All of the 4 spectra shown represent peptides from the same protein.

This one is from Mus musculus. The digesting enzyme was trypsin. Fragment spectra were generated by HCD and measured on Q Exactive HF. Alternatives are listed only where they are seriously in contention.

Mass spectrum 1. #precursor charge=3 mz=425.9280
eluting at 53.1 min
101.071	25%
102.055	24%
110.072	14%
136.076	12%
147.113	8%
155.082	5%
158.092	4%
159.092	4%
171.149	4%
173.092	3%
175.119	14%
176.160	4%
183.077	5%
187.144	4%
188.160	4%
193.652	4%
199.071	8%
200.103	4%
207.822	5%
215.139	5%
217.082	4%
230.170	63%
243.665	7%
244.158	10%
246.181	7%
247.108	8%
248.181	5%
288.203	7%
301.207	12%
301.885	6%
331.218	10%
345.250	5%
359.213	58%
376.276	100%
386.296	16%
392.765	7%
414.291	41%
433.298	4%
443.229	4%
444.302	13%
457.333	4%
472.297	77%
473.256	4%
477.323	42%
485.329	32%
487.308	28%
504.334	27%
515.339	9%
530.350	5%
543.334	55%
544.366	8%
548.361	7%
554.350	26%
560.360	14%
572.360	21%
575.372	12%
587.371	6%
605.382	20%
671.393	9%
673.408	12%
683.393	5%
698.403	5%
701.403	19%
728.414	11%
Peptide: (tmt)-ELAQGATK(tmt) [confident]
Assigned peaks: 376.276 is y1, 472.297 is b2, 230.170 is cleaved tag, 359.213 is b1, 543.334 is b3, 477.323 is y2, 101.071 is imm. Q, 102.055 is imm. E, 605.382 is y4, 444.302 is a2, 728.414 is b5, 331.218 is a1, 671.393 is b4, 515.339 is a3, 548.361 is y3, 587.371 is y4-H2O, 155.082 is int. AT-H2O, 530.350 is y3-H2O, 200.103 is int. AQ, 173.092 is int. AT

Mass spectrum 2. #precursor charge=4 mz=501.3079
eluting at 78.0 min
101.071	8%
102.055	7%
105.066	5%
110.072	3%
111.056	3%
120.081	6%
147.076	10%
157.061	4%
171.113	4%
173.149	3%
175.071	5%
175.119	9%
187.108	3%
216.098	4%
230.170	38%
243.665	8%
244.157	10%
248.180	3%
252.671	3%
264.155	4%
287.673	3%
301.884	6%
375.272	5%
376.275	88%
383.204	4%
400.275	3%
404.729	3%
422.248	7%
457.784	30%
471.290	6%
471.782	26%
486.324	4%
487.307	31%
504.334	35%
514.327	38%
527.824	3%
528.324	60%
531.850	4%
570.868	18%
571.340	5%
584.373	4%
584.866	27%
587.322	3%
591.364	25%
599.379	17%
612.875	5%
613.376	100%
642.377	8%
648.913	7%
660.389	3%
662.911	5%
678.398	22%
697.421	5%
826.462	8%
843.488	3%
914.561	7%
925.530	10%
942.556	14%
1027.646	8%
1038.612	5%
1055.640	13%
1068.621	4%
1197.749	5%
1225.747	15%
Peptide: (tmt)-TTRPTGVLLGVSSQK(tmt) [confident]
Assigned peaks: 613.376 is b10^2+, 376.275 is y1, 528.324 is b8^2+, 230.170 is cleaved tag, 504.334 is y2, 487.307 is y2-NH3, 584.866 is b9^2+, 471.782 is b7^2+, 591.364 is y3, 678.398 is y4, 1225.747 is b10, 942.556 is b7, 1055.640 is b8, 925.530 is b7-NH3, 244.157 is y2-NH3^2+, 147.076 is int. SS-CO, 826.462 is b6-NH3, 101.071 is imm. Q, 1027.646 is a8, 914.561 is a7, 422.248 is b6^2+, 175.071 is int. SS, 1197.749 is a10, 662.911 is b11^2+, 1038.612 is b8-NH3, 697.421 is b12-H2O^2+, 571.340 is b3-NH3, 216.098 is int. SQ, 486.324 is y2-H2O, 157.061 is int. SS-H2O, 171.113 is int. LG, 843.488 is b6, 287.673 is y3-NH3^2+, 252.671 is y2^2+, 660.389 is y4-H2O, 187.108 is int. VS

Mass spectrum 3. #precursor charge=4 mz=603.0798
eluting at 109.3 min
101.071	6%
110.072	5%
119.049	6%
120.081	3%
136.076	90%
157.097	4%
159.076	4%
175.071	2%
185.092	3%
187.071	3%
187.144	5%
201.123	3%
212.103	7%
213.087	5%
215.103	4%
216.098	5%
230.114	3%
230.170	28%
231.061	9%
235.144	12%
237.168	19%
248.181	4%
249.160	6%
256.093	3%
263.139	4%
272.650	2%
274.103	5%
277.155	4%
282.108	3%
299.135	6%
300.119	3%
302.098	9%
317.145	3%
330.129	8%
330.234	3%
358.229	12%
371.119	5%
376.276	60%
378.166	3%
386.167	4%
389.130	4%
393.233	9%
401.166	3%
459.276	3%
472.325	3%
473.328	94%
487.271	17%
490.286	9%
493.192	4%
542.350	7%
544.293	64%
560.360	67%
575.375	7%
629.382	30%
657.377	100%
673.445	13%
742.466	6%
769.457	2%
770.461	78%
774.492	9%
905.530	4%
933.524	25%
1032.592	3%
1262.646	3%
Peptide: (tmt)-QEGILYVDDASSQTISPK(tmt) [confident]
Assigned peaks: 657.377 is b4, 473.328 is y2, 136.076 is imm. Y, 770.461 is b5, 560.360 is y3, 544.293 is b3, 376.276 is y1, 629.382 is a4, 230.170 is cleaved tag, 933.524 is b6, 237.168 is y2^2+, 487.271 is b2, 673.445 is y4, 235.144 is int. YV-CO, 358.229 is b1, 774.492 is y5, 302.098 is int. DDA, 231.061 is int. DD, 330.129 is int. VDD, 212.103 is int. QT-H2O, 542.350 is y3-H2O, 299.135 is int. SQT-H2O, 101.071 is imm. Q, 742.466 is a5, 249.160 is int. LY-CO, 274.103 is int. DAS, 216.098 is int. SQ, 263.139 is int. YV, 905.530 is a6, 277.155 is int. LY, 157.097 is int. SP-CO, 159.076 is int. AS, 215.103 is int. VD, 389.130 is int. DDAS, 493.192 is int. YVDD, 201.123 is int. IS, 1032.592 is b7, 378.166 is int. YVD, 187.071 is int. EG, 330.234 is a1, 185.092 is int. SP, 230.114 is int. QT, 256.093 is int. DAS-H2O, 401.166 is int. VDDA, 459.276 is a2, 317.145 is int. SQT, 1262.646 is b9, 175.071 is int. SS

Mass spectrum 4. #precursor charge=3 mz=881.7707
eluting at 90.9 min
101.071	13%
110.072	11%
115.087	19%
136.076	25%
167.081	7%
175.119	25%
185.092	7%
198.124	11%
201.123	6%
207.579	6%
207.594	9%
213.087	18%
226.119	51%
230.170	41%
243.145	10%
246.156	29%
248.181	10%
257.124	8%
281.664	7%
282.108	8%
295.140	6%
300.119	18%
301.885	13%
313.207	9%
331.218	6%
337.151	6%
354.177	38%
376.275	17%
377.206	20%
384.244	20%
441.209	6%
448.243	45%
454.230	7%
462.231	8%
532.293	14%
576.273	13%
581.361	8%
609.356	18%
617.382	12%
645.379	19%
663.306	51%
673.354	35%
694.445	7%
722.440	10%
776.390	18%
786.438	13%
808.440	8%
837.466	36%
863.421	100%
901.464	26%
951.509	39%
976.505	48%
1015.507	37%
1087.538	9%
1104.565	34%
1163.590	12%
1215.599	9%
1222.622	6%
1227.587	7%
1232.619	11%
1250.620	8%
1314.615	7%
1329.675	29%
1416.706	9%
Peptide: (tmt)-M(ox)APQLDNPDSPQQISISNSEAR [confident]
Assigned peaks: 863.421 is y8, 663.306 is y6, 226.119 is int. PQ, 976.505 is y9, 448.243 is b2, 230.170 is cleaved tag, 951.509 is b7-CH4SO, 354.177 is int. PQQ, 1015.507 is b7, 837.466 is b6-CH4SO, 673.354 is b4, 1104.565 is y10, 1329.675 is y12, 246.156 is y2, 901.464 is b6, 175.119 is y1, 384.244 is b2-CH4SO, 377.206 is b1, 609.356 is b4-CH4SO, 776.390 is y7, 300.119 is int. PDS, 213.087 is int. PD, 786.438 is b5, 101.071 is imm. Q, 576.273 is y5, 1163.590 is b9-CH4SO, 198.124 is int. PQ-CO, 1232.619 is y11, 722.440 is b5-CH4SO, 1087.538 is y10-NH3, 1416.706 is y13, 1215.599 is y11-NH3, 282.108 is int. PDS-H2O, 462.231 is y4, 257.124 is int. QQ, 1250.620 is b10-CH4SO, 1227.587 is b9, 185.092 is int. SP, 454.230 is int. PQLD, 167.081 is int. SP-H2O, 1314.615 is b10, 441.209 is int. SPQQ, 201.123 is int. IS

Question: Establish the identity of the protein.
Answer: Laminin subunit alpha-2 (Lama2, Q60675).